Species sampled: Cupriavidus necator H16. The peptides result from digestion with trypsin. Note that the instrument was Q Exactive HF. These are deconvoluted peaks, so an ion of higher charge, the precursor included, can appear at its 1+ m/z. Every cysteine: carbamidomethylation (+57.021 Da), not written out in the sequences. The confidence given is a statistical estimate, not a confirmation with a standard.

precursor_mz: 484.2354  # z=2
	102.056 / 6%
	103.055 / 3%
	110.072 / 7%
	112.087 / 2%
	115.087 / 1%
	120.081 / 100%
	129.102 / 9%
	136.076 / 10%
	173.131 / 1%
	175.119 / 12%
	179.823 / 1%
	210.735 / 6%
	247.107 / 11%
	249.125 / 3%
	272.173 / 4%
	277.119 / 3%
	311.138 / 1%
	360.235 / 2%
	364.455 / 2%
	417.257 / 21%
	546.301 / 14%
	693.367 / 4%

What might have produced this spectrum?
(-17.03)-QYFEGGKR
Probability: 0.99

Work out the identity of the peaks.
102.056 = Imm-E, 112.087 = Imm-R-NH3, 120.081 = Imm-F, 136.076 = Imm-Y, 175.119 = y1, 247.107 = a2, 249.125 = int FE-CO, 277.119 = int FE, 311.138 = int YF, 360.235 = y3, 417.257 = y4, 546.301 = y5, 693.367 = y6

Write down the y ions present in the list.
y1, y3, y4, y5 and y6.